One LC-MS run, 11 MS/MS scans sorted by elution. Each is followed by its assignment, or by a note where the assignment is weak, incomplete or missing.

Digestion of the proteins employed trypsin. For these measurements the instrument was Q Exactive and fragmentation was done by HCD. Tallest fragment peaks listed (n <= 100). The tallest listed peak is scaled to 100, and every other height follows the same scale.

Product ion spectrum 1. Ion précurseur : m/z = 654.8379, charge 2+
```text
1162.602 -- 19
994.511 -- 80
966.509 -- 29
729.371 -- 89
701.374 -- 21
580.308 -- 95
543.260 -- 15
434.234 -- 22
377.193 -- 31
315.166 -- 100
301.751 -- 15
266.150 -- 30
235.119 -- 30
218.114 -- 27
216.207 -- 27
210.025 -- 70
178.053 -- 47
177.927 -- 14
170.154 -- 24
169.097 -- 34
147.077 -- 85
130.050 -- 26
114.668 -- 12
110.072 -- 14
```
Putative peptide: PHAAPSPAPPAPAQ (0.90)
Explained intensity: 71%; Measured neutral mass: 1307.661 Da
Marked peaks: 110.072 is immonium H | 130.050 is y1-NH3 | 147.077 is y1 | 169.097 is int. AP | 218.114 is y2 | 235.119 is b2 | 266.150 is int. PAP | 315.166 is y3 | 377.193 is b4 | 580.308 is y6 | 701.374 is a8 | 729.371 is b8 | 994.511 is b11 | 1162.602 is b13

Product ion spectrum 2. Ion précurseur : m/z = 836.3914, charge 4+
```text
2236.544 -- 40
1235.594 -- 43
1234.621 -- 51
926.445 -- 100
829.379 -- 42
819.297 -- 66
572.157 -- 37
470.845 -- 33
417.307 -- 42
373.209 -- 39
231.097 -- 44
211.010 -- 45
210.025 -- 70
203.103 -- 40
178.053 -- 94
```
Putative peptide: TESTETPAAAAPEKTPTENGTTETPPEETPEK as its M+1 isotope (0.55)
Measured neutral mass: 3341.536 Da (M+1 peak)
Marked peaks: 203.103 is a2 | 231.097 is b2 | 373.209 is y3 | 829.379 is y7 | 926.445 is y8

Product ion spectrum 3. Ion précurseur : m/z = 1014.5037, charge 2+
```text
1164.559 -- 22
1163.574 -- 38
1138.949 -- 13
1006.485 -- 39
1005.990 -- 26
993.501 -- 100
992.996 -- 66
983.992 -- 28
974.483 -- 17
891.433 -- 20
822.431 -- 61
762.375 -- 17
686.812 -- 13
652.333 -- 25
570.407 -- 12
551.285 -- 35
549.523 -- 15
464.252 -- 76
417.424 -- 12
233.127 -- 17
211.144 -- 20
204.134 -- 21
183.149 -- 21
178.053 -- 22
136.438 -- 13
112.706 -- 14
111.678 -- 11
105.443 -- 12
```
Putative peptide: LPIDEGHETGRGLTSPYGK as its M+1 isotope (0.90)
Explained intensity: 38%; Measured neutral mass: 2026.993 Da (M+1 peak)
Marked peaks: 183.149 is a2 | 204.134 is y2 | 211.144 is b2 | 464.252 is y4 | 551.285 is y5 | 652.333 is y6 | 762.375 is b7 | 822.431 is y8 | 891.433 is b8

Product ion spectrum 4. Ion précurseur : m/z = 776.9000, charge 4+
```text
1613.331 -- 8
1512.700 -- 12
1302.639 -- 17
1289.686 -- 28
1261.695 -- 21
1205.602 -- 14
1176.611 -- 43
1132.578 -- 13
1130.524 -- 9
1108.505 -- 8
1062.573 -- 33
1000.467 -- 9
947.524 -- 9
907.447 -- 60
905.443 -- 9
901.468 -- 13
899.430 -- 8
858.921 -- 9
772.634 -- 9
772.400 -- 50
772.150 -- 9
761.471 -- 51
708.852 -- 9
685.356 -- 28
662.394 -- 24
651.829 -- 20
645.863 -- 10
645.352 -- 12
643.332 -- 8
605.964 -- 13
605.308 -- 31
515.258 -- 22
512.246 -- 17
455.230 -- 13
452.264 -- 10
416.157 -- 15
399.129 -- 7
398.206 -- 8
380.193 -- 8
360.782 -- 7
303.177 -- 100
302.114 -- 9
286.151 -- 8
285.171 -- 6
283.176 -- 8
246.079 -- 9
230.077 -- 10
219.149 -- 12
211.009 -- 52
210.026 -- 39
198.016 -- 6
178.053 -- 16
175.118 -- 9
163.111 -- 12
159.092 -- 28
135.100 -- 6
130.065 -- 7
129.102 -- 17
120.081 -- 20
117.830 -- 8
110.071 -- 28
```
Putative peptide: RPPTPLVWDNLPGKDNPPAQHSGLPDQR as its M+2 isotope (0.95)
Explained intensity: 67%; Measured neutral mass: 3103.571 Da (M+2 peak)
Marked peaks: 110.071 is immonium H | 159.092 is immonium W | 175.118 is y1 | 230.077 is int. DN | 283.176 is int. PGK | 286.151 is y2-NH3 | 302.114 is int. WD | 303.177 is y2 | 380.193 is int. NPPA | 398.206 is int. PGKD | 416.157 is int. WDN | 452.264 is b4 | 455.230 is y8^2+ | 512.246 is int. PGKDN | 515.258 is y4 | 605.308 is y17^3+ | 645.352 is b11^2+ | 651.829 is y12^2+ | 662.394 is b6 | 685.356 is y6 | 708.852 is y13^2+ | 761.471 is b7 | 772.150 is precursor-NH3^4+ | 772.400 is y7 | 858.921 is y16^2+ | 907.447 is y17^2+ | 1062.573 is b9 | 1176.611 is b10 | 1205.602 is y11 | 1261.695 is a11 | 1289.686 is b11 | 1302.639 is y12

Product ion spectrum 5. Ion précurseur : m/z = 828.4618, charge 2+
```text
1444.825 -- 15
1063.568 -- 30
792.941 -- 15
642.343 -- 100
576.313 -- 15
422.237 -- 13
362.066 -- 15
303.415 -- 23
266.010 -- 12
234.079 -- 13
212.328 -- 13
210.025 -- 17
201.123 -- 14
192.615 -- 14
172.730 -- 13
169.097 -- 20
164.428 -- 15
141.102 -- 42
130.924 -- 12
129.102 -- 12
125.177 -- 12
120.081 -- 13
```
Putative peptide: APPRGLPQ(+0.98)PVPPSVDK (0.35); else APPRGLPQPVPPSVDK as its M+1 isotope (0.15)
Deamidation and a 13C precursor both add about 1 Da.
Measured neutral mass: 1654.909 Da
Marked peaks (top candidate): 129.102 is y1-H2O | 141.102 is a2 | 169.097 is b2 | 642.343 is y6 | 792.941 is y15^2+

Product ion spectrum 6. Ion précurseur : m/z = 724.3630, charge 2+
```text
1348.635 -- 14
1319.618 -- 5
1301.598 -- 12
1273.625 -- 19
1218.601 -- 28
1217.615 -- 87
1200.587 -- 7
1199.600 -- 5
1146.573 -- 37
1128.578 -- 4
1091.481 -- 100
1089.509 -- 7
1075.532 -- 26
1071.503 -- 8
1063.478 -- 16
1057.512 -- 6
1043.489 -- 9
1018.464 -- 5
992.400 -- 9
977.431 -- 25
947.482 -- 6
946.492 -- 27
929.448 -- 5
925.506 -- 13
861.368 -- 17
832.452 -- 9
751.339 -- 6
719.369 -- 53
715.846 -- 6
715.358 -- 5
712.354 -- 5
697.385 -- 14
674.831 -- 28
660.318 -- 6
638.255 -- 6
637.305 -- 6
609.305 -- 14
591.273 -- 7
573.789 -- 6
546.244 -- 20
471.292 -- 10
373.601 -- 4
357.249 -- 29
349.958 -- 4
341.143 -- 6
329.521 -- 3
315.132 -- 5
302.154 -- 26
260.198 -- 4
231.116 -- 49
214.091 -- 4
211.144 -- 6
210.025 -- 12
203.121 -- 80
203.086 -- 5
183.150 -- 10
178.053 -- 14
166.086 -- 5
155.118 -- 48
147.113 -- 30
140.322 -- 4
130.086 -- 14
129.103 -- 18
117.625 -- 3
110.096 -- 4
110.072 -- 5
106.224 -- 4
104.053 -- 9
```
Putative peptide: VMAAENIPENPLK + a sodium ion in place of a proton (+21.982 Da) (site open) (0.90)
Measured neutral mass: 1446.711 Da
Marked peaks: 104.053 is immonium M | 129.103 is y1-H2O | 130.086 is y1-NH3 | 147.113 is y1 | 183.150 is int. IP-CO | 203.086 is int. MA | 203.121 is a2 | 211.144 is int. IP | 231.116 is b2 | 260.198 is y2 | 302.154 is b3 | 315.132 is int. AEN | 357.249 is y3 | 471.292 is y4 | 573.789 is y10^2+ | 609.305 is y11^2+ | 674.831 is y12^2+ | 715.358 is precursor-H2O^2+ | 715.846 is precursor-NH3^2+ | 719.369 is y6 | 832.452 is y7 | 946.492 is y8 | 977.431 is b9 | 1057.512 is y9-H2O | 1063.478 is a10 | 1075.532 is y9 | 1091.481 is b10 | 1128.578 is y10-H2O | 1146.573 is y10 | 1199.600 is y11-H2O | 1200.587 is y11-NH3 | 1217.615 is y11 | 1273.625 is a12 | 1301.598 is b12 | 1348.635 is y12

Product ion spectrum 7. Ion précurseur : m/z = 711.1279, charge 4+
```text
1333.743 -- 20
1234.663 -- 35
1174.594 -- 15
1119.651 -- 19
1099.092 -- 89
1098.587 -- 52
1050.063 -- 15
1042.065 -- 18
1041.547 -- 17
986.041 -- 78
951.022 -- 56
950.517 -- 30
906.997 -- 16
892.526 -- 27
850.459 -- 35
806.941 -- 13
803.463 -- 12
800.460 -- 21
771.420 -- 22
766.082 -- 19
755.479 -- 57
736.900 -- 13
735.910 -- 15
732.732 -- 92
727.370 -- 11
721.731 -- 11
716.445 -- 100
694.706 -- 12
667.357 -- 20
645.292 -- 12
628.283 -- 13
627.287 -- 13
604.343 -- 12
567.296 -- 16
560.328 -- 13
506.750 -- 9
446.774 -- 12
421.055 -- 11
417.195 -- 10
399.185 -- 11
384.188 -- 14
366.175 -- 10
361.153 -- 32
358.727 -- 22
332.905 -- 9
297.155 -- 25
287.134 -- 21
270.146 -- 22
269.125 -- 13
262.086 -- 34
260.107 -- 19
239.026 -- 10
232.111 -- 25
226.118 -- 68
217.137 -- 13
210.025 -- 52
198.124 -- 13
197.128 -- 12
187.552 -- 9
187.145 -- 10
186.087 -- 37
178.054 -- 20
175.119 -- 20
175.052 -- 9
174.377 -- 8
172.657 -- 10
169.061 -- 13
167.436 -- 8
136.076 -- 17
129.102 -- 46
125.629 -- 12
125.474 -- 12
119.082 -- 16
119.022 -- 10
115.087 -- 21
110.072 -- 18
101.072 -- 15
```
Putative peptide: ANTC(+57.02)VVPQASLSAAHVDSSTKPAIIFR as its M+1 isotope (0.90)
Explained intensity: 64%; Measured neutral mass: 2840.482 Da (M+1 peak)
Marked peaks: 101.072 is immonium Q | 110.072 is immonium H | 169.061 is b2-NH3 | 175.119 is y1 | 186.087 is b2 | 197.128 is int. VP | 198.124 is int. PQ-CO | 226.118 is int. PQ | 232.111 is int. C(+57.02)V-CO | 260.107 is int. C(+57.02)V | 262.086 is int. TC(+57.02) | 269.125 is b3-H2O | 287.134 is b3 | 297.155 is int. PQA | 358.727 is y6^2+ | 361.153 is int. TC(+57.02)V | 384.188 is int. PQAS | 560.328 is y10^2+ | 627.287 is b6-H2O | 628.283 is b6-NH3 | 645.292 is b6 | 716.445 is y6 | 732.732 is y21^3+ | 735.910 is y13^2+ | 771.420 is y14^2+ | 806.941 is y15^2+ | 850.459 is y16^2+ | 906.997 is y17^2+ | 950.517 is y18^2+ | 951.022 is y18^2+ 13C | 986.041 is y19^2+ | 1041.547 is y20-NH3^2+ | 1050.063 is y20^2+ | 1098.587 is y21^2+ | 1099.092 is y21^2+ 13C | 1119.651 is y10 | 1234.663 is y11 | 1333.743 is y12

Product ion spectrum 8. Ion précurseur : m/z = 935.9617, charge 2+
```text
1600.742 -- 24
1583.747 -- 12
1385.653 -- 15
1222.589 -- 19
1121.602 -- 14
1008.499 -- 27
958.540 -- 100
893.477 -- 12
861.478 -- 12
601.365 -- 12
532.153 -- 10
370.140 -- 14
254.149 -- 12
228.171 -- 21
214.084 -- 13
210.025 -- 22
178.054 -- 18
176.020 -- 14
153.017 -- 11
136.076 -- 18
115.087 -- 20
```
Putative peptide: LRGSAYDVDYELNNLK as its M+1 isotope (0.80)
Measured neutral mass: 1869.909 Da (M+1 peak)
Marked peaks: 136.076 is immonium Y | 601.365 is y5 | 893.477 is y7 | 1008.499 is y8 | 1222.589 is y10 | 1385.653 is y11 | 1600.742 is y14

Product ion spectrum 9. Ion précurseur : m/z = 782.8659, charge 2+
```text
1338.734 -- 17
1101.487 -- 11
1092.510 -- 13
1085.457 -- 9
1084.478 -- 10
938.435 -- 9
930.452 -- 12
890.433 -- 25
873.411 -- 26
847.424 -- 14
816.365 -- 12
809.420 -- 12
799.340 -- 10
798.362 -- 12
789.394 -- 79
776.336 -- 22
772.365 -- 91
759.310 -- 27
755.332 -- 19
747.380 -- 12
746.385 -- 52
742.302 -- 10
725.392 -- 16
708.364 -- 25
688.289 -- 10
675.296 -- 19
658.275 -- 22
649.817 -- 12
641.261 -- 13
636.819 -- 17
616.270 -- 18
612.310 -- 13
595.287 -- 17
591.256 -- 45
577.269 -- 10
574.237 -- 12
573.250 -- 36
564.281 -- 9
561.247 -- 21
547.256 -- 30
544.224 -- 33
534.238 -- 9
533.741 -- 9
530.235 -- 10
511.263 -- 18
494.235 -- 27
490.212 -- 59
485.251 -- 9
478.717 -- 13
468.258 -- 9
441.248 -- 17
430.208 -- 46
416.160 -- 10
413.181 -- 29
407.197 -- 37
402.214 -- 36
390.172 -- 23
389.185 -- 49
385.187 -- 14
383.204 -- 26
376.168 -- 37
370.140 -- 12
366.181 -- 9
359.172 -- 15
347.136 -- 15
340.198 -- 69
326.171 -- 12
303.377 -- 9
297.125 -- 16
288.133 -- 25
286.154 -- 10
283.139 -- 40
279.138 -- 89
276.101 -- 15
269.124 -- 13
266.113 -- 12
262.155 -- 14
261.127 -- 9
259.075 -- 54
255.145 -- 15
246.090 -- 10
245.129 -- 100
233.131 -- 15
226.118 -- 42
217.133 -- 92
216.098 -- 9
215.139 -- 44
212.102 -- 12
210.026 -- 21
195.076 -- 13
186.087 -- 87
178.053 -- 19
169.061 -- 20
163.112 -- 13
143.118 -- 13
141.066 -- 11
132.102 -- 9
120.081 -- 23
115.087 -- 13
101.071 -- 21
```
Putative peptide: ANPFMNTPQR(+0.98)QM(+15.99)L (0.90)
Explained intensity: 52%; Measured neutral mass: 1563.717 Da
Marked peaks: 101.071 is immonium Q | 120.081 is immonium F | 132.102 is y1 | 169.061 is b2-NH3 | 186.087 is b2 | 215.139 is y2-CH4SO | 255.145 is a3 | 261.127 is y2-H2O | 266.113 is b3-NH3 | 279.138 is y2 | 283.139 is b3 | 347.136 is int. MNT | 359.172 is int. NPF | 376.168 is int. PFM | 383.204 is int. PQR(+0.98) | 389.185 is y3-H2O | 390.172 is y3-NH3 | 402.214 is a4 | 407.197 is y3 | 413.181 is b4-NH3 | 430.208 is b4 | 490.212 is int. NPFM | 494.235 is y8-NH3^2+ | 511.263 is int. PQR(+0.98)Q | 544.224 is b5-NH3 | 547.256 is y4-NH3 | 561.247 is b5 | 564.281 is y4 | 591.256 is int. PFMNT | 658.275 is b6-NH3 | 675.296 is b6 | 725.392 is y6-CH4SO | 759.310 is b7-NH3 | 772.365 is y6-NH3 | 776.336 is b7 | 789.394 is y6 | 873.411 is y7-NH3 | 890.433 is y7

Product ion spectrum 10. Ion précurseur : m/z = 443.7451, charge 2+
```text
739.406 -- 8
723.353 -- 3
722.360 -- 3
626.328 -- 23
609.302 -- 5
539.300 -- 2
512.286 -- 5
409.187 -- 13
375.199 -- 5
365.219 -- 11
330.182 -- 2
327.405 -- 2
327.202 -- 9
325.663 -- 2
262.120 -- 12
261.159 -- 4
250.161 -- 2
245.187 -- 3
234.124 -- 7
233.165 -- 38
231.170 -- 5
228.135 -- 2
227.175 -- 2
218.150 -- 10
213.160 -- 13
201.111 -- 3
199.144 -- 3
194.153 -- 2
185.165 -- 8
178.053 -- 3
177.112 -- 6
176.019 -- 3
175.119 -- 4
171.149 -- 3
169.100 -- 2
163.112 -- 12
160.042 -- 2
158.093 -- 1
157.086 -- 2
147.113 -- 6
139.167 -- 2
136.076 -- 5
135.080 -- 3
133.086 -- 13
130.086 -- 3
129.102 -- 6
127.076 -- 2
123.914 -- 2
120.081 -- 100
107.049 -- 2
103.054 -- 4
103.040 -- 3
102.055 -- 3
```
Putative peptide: FINFFAK (0.99)
Explained intensity: 67%; Measured neutral mass: 885.476 Da
Marked peaks: 120.081 is immonium F | 129.102 is y1-H2O | 130.086 is y1-NH3 | 147.113 is y1 | 218.150 is y2 | 228.135 is int. IN | 233.165 is a2 | 234.124 is int. NF-CO | 261.159 is b2 | 262.120 is int. NF | 365.219 is y3 | 375.199 is b3 | 409.187 is int. NFF | 512.286 is y4 | 609.302 is y5-NH3 | 626.328 is y5 | 722.360 is b6-H2O | 723.353 is b6-NH3 | 739.406 is y6

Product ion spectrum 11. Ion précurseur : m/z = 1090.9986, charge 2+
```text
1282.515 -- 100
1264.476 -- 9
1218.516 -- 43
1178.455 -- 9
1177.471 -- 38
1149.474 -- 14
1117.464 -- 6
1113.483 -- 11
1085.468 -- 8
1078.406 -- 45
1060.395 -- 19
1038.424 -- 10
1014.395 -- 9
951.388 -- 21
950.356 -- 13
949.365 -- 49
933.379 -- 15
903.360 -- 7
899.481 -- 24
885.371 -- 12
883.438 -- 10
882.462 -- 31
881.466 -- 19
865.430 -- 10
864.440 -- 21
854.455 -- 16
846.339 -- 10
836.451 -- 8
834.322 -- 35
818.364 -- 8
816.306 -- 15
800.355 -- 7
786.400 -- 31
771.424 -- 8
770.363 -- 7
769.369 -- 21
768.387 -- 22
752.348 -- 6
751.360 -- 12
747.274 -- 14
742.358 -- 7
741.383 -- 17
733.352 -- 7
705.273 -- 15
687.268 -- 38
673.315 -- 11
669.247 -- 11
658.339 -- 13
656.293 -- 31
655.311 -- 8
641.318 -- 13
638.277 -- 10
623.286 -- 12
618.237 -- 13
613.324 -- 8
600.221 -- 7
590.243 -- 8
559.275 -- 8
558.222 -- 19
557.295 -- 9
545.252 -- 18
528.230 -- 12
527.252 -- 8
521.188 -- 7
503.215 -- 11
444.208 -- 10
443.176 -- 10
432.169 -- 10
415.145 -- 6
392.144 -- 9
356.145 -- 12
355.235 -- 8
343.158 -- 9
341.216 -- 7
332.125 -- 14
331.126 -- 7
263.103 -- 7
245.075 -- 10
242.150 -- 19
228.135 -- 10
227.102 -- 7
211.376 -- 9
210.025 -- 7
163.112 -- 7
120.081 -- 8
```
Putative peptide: LQTTDNLLPM(+15.99)SPEEFDEVS (0.90)
Explained intensity: 46%; Measured neutral mass: 2179.983 Da
Marked peaks: 120.081 is immonium F | 242.150 is b2 | 331.126 is int. TDN | 332.125 is int. PM(+15.99)S | 341.216 is int. NLL | 356.145 is int. PEE | 392.144 is int. EFD | 432.169 is int. TTDN | 443.176 is int. SPEE | 444.208 is int. TDNL | 503.215 is int. PEEF | 521.188 is int. EEFD | 558.222 is int. PM(+15.99)SPE | 559.275 is b5 | 618.237 is int. PEEFD | 655.311 is b6-H2O | 656.293 is b6-NH3 | 673.315 is b6 | 687.268 is int. PM(+15.99)SPEE | 768.387 is b7-H2O | 769.369 is b7-NH3 | 786.400 is b7 | 881.466 is b8-H2O | 882.462 is b8-NH3 | 899.481 is b8 | 933.379 is y8-H2O | 951.388 is y8 | 1038.424 is y9 | 1218.516 is y11-CH4SO | 1282.515 is y11